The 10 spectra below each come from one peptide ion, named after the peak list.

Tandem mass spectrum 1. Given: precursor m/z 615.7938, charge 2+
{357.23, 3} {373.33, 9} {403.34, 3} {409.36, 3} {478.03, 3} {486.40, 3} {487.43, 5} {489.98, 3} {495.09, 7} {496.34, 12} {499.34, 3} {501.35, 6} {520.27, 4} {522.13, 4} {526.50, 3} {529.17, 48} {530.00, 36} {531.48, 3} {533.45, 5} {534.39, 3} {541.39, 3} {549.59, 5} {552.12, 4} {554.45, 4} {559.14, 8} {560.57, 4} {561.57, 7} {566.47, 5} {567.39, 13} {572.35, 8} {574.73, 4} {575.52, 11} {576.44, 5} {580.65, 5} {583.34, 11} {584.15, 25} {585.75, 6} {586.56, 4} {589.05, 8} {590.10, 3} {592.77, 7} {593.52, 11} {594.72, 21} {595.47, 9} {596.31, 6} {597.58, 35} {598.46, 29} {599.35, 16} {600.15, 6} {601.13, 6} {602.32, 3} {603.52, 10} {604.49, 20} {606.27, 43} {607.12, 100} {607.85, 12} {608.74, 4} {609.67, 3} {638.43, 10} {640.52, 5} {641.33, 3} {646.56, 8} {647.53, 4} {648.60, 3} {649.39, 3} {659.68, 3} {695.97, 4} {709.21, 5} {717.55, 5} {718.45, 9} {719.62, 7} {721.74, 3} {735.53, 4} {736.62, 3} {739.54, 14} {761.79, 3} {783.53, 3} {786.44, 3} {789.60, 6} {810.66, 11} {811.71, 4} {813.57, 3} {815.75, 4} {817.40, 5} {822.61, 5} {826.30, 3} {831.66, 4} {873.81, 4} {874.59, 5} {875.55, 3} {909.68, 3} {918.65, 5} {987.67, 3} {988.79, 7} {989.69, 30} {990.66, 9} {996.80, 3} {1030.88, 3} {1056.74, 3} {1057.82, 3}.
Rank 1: AYSVATAASSM(ox)R
Estimated probability: 0.99
Not ruled out: none in contention
PTMs: oxidation on M11; Error: +1.6 ppm; Cleavages seen: 6 of 11; Precursor neutral mass: 1229.573 Da
Fragment matches:
- 409.36: y(3)
- 496.34: y(4)
- 567.39: y(5)
- 638.43: y(6)
- 739.54: y(7)
- 810.66: y(8)
- 593.52: b(6)
- 735.53: b(8)
- 822.61: b(9)
- 403.34: b(4)-H2O
- 575.52: b(6)-H2O
- 646.56: b(7)-H2O
- 717.55: b(8)-H2O
- 607.12: precursor-H2O^2
- 576.44: b(6)-H2O 13C
- 647.53: b(7)-H2O 13C
- 811.71: y(8) 13C

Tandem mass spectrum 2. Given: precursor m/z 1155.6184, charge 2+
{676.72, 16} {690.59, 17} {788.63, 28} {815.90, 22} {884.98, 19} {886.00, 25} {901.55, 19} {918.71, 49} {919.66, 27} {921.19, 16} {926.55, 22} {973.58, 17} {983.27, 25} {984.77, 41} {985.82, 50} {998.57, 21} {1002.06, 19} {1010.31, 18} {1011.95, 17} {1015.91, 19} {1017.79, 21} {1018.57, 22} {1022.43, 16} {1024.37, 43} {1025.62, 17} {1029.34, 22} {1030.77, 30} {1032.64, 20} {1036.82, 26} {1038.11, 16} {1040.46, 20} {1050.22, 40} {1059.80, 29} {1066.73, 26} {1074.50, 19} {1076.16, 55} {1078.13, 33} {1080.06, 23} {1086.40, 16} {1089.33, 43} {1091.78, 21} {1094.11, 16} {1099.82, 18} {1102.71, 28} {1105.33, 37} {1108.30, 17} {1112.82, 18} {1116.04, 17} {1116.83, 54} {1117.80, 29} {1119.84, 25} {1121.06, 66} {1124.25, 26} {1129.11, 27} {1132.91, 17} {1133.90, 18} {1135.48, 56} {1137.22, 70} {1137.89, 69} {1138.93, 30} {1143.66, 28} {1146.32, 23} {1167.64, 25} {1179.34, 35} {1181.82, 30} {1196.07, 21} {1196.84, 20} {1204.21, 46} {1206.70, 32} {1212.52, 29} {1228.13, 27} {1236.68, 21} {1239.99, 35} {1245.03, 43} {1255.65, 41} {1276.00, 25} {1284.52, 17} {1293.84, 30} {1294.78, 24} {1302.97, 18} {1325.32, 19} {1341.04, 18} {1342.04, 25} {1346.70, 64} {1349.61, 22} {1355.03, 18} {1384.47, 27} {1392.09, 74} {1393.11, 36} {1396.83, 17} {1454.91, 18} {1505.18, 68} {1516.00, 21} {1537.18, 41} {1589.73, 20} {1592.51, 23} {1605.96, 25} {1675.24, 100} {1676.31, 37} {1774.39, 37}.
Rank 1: SYSQAVGLLFQVVDDILDVTK
Estimated probability: 0.90
Not ruled out: none in contention
PTMs: none; Error: +2.9 ppm; Cleavages seen: 8 of 20; Precursor neutral mass: 2309.222 Da
Fragment matches:
- 918.71: y(8)
- 1017.79: y(9)
- 1116.83: y(10)
- 1245.03: y(11)
- 1392.09: y(12)
- 1505.18: y(13)
- 1675.24: y(15)
- 1774.39: y(16)
- 788.63: b(8)-H2O
- 1276.00: b(12)-H2O
- 919.66: y(8) 13C
- 1117.80: y(10) 13C
- 1676.31: y(15) 13C

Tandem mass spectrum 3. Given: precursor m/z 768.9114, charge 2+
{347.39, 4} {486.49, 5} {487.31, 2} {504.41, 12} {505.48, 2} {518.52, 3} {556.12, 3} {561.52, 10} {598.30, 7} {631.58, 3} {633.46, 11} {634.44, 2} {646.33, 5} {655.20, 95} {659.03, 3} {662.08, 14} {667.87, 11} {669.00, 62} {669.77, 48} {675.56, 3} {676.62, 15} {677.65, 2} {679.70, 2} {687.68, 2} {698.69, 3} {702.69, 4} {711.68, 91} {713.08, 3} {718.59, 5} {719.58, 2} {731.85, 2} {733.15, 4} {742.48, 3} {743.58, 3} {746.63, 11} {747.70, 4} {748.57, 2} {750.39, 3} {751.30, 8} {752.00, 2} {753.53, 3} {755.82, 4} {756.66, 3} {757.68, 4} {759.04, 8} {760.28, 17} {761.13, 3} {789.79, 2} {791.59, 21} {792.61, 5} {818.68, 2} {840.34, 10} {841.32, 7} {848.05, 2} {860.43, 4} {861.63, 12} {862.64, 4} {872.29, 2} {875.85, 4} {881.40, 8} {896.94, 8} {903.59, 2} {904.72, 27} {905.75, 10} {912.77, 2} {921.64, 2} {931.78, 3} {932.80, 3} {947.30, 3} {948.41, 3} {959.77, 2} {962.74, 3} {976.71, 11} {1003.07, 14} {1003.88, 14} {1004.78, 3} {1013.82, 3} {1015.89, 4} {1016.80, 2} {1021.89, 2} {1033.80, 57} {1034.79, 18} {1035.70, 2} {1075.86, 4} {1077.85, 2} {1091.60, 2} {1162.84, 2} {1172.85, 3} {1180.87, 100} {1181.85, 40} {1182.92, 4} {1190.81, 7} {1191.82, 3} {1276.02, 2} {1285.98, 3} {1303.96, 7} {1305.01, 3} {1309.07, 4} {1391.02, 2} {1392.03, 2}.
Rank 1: DIKFEIDDTILSK
Estimated probability: 0.99
Not ruled out: none in contention
PTMs: none; Error: -0.0 ppm; Cleavages seen: 12 of 12; Precursor neutral mass: 1535.808 Da
Fragment matches:
- 347.39: y(3)
- 561.52: y(5)
- 676.62: y(6)
- 791.59: y(7)
- 904.72: y(8)
- 1033.80: y(9)
- 1180.87: y(10)
- 655.20: y(11)^2
- 711.68: y(12)^2
- 504.41: b(4)
- 633.46: b(5)
- 746.63: b(6)
- 861.63: b(7)
- 976.71: b(8)
- 1077.85: b(9)
- 1190.81: b(10)
- 1303.96: b(11)
- 1391.02: b(12)
- 486.49: b(4)-H2O
- 1172.85: b(10)-H2O
- 718.59: a(6)
- 760.28: precursor-H2O^2
- 487.31: b(4)-H2O 13C
- 505.48: b(4) 13C
- 634.44: b(5) 13C
- 677.65: y(6) 13C
- 747.70: b(6) 13C
- 792.61: y(7) 13C
- 862.64: b(7) 13C
- 905.75: y(8) 13C
- 1034.79: y(9) 13C
- 1181.85: y(10) 13C
- 1191.82: b(10) 13C
- 1305.01: b(11) 13C
- 1392.03: b(12) 13C

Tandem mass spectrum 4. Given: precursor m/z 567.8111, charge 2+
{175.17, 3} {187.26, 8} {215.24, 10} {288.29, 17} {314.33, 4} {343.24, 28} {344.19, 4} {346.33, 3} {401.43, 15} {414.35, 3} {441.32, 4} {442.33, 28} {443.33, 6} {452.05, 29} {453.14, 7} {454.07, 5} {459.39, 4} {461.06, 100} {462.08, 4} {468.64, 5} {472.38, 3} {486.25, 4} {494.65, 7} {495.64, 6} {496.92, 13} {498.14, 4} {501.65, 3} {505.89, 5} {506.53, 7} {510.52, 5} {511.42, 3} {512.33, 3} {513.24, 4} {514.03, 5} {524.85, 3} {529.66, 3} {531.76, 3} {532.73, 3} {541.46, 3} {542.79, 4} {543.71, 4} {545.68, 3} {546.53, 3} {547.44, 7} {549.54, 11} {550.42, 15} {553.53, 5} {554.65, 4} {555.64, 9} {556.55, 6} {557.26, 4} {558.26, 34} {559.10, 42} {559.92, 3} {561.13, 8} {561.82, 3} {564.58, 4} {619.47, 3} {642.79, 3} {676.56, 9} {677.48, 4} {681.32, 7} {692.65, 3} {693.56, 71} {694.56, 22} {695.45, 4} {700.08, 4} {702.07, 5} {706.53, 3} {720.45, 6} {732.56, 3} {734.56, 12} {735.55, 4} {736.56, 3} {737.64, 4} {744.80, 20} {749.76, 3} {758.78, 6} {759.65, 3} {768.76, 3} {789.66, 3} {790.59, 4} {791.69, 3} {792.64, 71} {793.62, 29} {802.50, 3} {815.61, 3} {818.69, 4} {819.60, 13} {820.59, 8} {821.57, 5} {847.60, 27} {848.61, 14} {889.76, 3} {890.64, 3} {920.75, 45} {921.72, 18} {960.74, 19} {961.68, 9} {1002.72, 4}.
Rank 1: DVQVEYLLR
Estimated probability: 0.99
Not ruled out: none in contention
PTMs: none; Error: -0.4 ppm; Cleavages seen: 7 of 8; Precursor neutral mass: 1133.608 Da
Fragment matches:
- 175.17: y(1)
- 288.29: y(2)
- 401.43: y(3)
- 564.58: y(4)
- 693.56: y(5)
- 792.64: y(6)
- 920.75: y(7)
- 461.06: y(7)^2
- 215.24: b(2)
- 343.24: b(3)
- 442.33: b(4)
- 734.56: b(6)
- 847.60: b(7)
- 960.74: b(8)
- 676.56: y(5)-NH3
- 452.05: y(7)-H2O^2
- 1002.72: y(8)-NH3
- 187.26: a(2)
- 819.60: a(7)
- 559.10: precursor-H2O^2
- 443.33: b(4) 13C
- 677.48: y(5)-NH3 13C
- 694.56: y(5) 13C
- 735.55: b(6) 13C
- 793.62: y(6) 13C
- 848.61: b(7) 13C
- 921.72: y(7) 13C
- 961.68: b(8) 13C

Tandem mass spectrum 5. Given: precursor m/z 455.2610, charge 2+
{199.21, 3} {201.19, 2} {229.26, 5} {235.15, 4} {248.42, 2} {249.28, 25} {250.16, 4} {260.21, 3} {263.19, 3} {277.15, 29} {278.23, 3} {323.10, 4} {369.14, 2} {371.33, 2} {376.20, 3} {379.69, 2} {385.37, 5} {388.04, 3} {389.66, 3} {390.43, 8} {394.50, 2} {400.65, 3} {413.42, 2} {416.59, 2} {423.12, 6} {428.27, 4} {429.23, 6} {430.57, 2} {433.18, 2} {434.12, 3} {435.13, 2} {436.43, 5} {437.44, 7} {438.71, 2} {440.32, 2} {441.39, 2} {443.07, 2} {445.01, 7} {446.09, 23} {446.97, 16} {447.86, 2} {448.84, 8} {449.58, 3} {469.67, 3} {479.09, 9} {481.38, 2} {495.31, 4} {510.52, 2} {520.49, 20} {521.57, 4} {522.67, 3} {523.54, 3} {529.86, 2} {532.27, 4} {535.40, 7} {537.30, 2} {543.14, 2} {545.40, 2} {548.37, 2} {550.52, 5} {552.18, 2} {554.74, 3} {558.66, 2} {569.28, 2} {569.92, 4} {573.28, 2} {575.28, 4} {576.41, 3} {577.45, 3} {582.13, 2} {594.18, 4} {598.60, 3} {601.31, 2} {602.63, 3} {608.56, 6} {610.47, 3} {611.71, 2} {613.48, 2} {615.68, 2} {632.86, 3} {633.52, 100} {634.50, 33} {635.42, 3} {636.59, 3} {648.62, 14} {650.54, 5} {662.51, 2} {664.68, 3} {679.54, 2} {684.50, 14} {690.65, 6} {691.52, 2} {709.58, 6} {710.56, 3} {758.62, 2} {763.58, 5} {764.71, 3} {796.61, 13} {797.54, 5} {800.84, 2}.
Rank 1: LYLMELK
Estimated probability: 0.99
Not ruled out: none in contention
PTMs: none; Error: +3.6 ppm; Cleavages seen: 5 of 6; Precursor neutral mass: 908.507 Da
Fragment matches:
- 520.49: y(4)
- 633.52: y(5)
- 796.61: y(6)
- 277.15: b(2)
- 390.43: b(3)
- 650.54: b(5)
- 763.58: b(6)
- 249.28: a(2)
- 634.50: y(5) 13C
- 797.54: y(6) 13C

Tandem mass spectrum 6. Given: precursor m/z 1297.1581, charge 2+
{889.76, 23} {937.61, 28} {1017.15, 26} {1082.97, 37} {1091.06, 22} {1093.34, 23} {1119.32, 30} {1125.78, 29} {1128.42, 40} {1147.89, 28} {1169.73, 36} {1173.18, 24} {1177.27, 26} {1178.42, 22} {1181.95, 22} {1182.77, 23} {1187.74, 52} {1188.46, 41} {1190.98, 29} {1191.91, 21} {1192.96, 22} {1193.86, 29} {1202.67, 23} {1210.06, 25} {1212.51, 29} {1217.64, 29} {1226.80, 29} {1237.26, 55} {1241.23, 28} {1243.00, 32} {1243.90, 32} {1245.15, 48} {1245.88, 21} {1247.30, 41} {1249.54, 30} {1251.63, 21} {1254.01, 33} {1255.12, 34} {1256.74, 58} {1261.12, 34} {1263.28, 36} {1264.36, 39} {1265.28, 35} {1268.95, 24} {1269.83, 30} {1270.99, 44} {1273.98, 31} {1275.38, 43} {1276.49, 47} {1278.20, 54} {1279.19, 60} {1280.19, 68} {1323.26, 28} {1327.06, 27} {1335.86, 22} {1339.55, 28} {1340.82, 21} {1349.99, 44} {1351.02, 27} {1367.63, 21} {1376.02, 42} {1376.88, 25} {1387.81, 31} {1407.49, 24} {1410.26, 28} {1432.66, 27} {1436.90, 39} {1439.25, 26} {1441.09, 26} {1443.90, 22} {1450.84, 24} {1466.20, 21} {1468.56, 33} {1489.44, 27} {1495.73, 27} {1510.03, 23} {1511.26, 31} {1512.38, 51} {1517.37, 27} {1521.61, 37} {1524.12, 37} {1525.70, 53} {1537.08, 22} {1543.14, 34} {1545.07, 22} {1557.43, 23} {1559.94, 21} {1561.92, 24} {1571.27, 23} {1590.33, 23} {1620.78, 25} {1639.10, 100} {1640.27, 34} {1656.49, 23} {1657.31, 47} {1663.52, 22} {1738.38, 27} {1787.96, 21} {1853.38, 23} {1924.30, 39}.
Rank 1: AILEDGAADVDSSSSDFWILVAALK
Estimated probability: 0.90
Not ruled out: none in contention
PTMs: none; Error: +2.2 ppm; Cleavages seen: 5 of 24; Precursor neutral mass: 2592.302 Da
Fragment matches:
- 1349.99: y(12)
- 1436.90: y(13)
- 1524.12: y(14)
- 1639.10: y(15)
- 1924.30: y(18)
- 1245.88: y(11)-NH3
- 937.61: b(10)-H2O
- 1226.80: b(13)-H2O
- 1351.02: y(12) 13C
- 1640.27: y(15) 13C

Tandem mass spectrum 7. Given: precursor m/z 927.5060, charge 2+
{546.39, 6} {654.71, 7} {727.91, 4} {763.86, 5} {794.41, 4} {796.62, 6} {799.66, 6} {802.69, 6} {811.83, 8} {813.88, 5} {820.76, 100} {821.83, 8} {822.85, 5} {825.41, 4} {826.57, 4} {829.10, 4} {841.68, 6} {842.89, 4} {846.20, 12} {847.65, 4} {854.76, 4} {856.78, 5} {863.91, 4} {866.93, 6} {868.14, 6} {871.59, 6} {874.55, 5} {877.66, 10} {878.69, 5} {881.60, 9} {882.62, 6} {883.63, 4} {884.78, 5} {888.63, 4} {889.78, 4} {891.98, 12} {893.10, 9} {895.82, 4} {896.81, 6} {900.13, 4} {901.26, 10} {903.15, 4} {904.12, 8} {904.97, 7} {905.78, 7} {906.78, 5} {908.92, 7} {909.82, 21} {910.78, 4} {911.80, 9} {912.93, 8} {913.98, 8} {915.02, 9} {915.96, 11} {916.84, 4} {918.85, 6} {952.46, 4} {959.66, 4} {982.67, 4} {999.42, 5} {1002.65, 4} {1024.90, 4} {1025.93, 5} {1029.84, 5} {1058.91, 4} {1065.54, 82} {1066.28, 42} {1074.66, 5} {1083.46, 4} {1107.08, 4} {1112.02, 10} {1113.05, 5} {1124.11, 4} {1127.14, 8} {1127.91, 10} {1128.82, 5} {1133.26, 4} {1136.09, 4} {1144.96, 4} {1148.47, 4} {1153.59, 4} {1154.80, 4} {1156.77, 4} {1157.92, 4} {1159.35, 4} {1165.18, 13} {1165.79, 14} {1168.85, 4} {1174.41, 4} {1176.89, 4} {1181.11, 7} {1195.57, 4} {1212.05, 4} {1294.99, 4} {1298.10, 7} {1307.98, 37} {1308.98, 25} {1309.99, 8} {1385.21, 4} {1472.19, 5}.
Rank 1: LTPASSWSEVYFLLLK
Estimated probability: 0.95
Not ruled out: none in contention
PTMs: none; Error: -0.0 ppm; Cleavages seen: 2 of 15; Precursor neutral mass: 1852.997 Da
Fragment matches:
- 796.62: y(6)
- 820.76: y(14)^2
- 877.66: y(7)-H2O

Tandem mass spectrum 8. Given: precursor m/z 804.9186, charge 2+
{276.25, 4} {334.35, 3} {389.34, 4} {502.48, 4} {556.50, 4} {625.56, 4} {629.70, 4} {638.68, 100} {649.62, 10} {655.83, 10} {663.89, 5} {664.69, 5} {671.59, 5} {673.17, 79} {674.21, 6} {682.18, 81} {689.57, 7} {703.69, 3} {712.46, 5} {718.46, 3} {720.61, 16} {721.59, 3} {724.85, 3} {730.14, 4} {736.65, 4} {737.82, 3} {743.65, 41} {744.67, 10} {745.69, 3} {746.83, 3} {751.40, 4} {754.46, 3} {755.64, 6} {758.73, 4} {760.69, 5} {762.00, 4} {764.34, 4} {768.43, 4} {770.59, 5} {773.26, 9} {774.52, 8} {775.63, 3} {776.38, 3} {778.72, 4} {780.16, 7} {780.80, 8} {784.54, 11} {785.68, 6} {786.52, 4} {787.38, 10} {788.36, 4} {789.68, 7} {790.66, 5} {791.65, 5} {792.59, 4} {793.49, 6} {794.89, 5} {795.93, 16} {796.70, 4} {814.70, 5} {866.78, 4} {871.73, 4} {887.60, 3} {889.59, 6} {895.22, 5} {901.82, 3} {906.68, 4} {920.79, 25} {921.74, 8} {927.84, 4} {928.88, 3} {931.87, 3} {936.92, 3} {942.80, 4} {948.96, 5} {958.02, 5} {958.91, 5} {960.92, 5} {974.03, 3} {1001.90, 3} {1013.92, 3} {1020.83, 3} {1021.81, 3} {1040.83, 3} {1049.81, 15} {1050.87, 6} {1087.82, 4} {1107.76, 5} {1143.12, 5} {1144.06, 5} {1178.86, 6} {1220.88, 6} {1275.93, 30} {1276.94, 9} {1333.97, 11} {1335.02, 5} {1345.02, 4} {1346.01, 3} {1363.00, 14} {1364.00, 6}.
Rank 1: VFSPEEISAM(ox)ILTR
Estimated probability: 0.99
Not ruled out: none in contention
PTMs: oxidation on M10; Error: -0.2 ppm; Cleavages seen: 10 of 13; Precursor neutral mass: 1607.823 Da
Fragment matches:
- 502.48: y(4)
- 649.62: y(5)
- 720.61: y(6)
- 920.79: y(8)
- 1049.81: y(9)
- 1178.86: y(10)
- 1275.93: y(11)
- 638.68: y(11)^2
- 1363.00: y(12)
- 682.18: y(12)^2
- 334.35: b(3)
- 689.57: b(6)
- 889.59: b(8)
- 1107.76: b(10)
- 1220.88: b(11)
- 1333.97: b(12)
- 789.68: y(7)-H2O
- 673.17: y(12)-H2O^2
- 671.59: b(6)-H2O
- 784.54: b(7)-H2O
- 871.73: b(8)-H2O
- 795.93: precursor-H2O^2
- 721.59: y(6) 13C
- 785.68: b(7)-H2O 13C
- 921.74: y(8) 13C
- 1050.87: y(9) 13C
- 1276.94: y(11) 13C
- 1335.02: b(12) 13C
- 1364.00: y(12) 13C

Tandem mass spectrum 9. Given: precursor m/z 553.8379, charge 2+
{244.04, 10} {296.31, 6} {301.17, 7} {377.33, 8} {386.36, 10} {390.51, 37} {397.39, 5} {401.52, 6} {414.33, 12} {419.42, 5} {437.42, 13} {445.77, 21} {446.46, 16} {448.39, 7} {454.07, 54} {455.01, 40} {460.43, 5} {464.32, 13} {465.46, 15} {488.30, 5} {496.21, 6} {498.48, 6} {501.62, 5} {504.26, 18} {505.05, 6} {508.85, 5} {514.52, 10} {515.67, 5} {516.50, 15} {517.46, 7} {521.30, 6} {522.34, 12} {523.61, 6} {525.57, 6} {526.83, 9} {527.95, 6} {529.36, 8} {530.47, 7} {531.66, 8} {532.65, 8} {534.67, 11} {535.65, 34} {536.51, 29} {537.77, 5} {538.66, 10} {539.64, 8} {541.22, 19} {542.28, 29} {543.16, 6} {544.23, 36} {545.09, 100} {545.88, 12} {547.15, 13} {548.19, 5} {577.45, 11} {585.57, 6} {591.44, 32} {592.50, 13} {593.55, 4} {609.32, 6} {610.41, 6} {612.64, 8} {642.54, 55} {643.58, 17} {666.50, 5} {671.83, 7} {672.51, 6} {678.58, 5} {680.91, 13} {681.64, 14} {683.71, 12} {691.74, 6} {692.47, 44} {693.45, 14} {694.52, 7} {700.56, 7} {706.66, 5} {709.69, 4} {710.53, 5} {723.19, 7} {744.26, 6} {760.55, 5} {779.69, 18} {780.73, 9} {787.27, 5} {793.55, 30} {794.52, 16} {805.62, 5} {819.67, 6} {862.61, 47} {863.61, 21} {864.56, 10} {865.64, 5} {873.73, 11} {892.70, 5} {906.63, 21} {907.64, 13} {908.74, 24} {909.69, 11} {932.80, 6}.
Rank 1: VVEHGALLLR
Estimated probability: 0.99
Not ruled out: none in contention
PTMs: none; Error: +0.4 ppm; Cleavages seen: 8 of 9; Precursor neutral mass: 1105.661 Da
Fragment matches:
- 401.52: y(3)
- 514.52: y(4)
- 585.57: y(5)
- 642.54: y(6)
- 779.69: y(7)
- 390.51: y(7)^2
- 908.74: y(8)
- 465.46: b(4)
- 522.34: b(5)
- 706.66: b(7)
- 819.67: b(8)
- 932.80: b(9)
- 437.42: a(4)
- 545.09: precursor-H2O^2
- 515.67: y(4) 13C
- 643.58: y(6) 13C
- 780.73: y(7) 13C
- 909.69: y(8) 13C

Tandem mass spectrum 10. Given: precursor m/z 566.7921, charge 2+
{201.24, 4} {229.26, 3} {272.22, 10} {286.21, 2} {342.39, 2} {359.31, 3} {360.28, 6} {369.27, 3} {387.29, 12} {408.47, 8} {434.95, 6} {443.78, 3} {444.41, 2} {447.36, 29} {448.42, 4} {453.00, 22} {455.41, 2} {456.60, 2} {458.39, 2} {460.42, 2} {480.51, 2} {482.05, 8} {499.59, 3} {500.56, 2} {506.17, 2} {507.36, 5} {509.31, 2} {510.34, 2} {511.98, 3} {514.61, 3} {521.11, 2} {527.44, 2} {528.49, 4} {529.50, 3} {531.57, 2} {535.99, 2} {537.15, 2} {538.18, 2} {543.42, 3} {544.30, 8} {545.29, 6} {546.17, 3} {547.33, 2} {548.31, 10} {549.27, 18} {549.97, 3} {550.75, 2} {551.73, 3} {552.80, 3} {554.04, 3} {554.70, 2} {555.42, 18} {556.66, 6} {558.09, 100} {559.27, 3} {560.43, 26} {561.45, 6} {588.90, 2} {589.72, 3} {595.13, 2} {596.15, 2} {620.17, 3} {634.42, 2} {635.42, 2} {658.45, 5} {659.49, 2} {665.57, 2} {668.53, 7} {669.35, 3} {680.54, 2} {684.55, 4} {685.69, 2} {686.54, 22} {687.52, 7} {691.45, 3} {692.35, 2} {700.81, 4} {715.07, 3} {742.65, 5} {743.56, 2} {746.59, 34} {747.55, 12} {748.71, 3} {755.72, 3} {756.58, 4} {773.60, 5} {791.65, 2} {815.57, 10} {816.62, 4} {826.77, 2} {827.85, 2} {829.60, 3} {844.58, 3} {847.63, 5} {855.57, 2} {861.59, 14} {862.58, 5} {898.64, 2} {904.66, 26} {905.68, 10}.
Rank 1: DLGTWISANR
Estimated probability: 0.99
Not ruled out: none in contention
PTMs: none; Error: +2.1 ppm; Cleavages seen: 7 of 9; Precursor neutral mass: 1131.570 Da
Fragment matches:
- 360.28: y(3)
- 447.36: y(4)
- 560.43: y(5)
- 746.59: y(6)
- 847.63: y(7)
- 904.66: y(8)
- 453.00: y(8)^2
- 229.26: b(2)
- 387.29: b(4)
- 686.54: b(6)
- 773.60: b(7)
- 844.58: b(8)
- 272.22: y(2)-NH3
- 543.42: y(5)-NH3
- 829.60: y(7)-H2O
- 369.27: b(4)-H2O
- 555.42: b(5)-H2O
- 668.53: b(6)-H2O
- 201.24: a(2)
- 359.31: a(4)
- 558.09: precursor-H2O^2
- 448.42: y(4) 13C
- 561.45: y(5) 13C
- 669.35: b(6)-H2O 13C
- 687.52: b(6) 13C
- 747.55: y(6) 13C
- 905.68: y(8) 13C

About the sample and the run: Sample organism: Selaginella moellendorffii. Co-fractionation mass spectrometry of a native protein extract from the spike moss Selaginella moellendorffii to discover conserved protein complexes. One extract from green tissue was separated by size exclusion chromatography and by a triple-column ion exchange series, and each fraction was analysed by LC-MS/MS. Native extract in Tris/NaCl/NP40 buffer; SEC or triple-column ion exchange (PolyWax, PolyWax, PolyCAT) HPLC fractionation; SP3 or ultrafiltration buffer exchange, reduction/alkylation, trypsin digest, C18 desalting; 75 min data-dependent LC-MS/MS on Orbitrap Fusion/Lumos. The protein sample was treated with trypsin for digestion. For these measurements the instrument was Orbitrap Fusion Lumos. MS2 resolution: low (0.5 m/z tolerance).